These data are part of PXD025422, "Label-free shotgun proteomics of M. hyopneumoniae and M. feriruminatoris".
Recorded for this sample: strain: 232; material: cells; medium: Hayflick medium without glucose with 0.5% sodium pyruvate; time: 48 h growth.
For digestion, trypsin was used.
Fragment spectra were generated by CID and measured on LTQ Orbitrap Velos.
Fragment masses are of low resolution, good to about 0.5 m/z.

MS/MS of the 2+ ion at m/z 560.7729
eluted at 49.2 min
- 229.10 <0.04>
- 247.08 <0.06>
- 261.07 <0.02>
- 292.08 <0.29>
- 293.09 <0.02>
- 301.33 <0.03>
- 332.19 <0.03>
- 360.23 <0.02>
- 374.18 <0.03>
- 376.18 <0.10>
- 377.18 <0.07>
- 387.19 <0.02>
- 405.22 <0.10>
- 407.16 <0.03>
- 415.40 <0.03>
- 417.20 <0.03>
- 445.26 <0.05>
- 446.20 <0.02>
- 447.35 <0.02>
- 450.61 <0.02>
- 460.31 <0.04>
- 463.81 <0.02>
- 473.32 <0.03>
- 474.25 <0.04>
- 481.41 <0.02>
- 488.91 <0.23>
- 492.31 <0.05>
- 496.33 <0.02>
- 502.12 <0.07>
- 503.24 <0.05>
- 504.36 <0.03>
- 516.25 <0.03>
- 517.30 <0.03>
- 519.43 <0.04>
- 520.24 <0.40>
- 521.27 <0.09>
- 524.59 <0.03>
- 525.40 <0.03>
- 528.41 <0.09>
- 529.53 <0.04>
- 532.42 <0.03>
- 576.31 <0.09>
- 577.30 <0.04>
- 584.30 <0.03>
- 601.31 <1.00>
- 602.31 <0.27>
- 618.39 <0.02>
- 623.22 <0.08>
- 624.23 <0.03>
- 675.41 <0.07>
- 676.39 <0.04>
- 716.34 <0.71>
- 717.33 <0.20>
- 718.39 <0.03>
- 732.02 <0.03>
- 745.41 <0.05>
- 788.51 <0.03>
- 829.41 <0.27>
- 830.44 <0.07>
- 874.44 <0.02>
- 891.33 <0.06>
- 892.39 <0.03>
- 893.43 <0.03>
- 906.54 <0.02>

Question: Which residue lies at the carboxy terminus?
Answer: The residue is arginine (R).

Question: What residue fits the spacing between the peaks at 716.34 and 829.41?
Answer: Spacing 113.07 -> leucine or isoleucine (L/I), residue mass 113.08.

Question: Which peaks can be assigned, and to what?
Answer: 376.18 y3 +SNR | 601.31 y5 +PQ | 716.34 y6 +D | 829.41 y7 +L | 488.91 y8++ +F | 292.08 b3 +SGF | 405.22 b4 +L | 520.24 b5 +D | 745.41 b7 +PQ | 584.30 y5-NH3 | 387.19 b4-H2O | 521.27 b5 iso1 | 602.31 y5 iso1 | 717.33 y6 iso1 | 830.44 y7 iso1

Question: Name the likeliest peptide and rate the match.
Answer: SGFLDPQSNR (firm, 99%)

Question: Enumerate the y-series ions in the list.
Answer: y3, y5, y6, y7 and y8.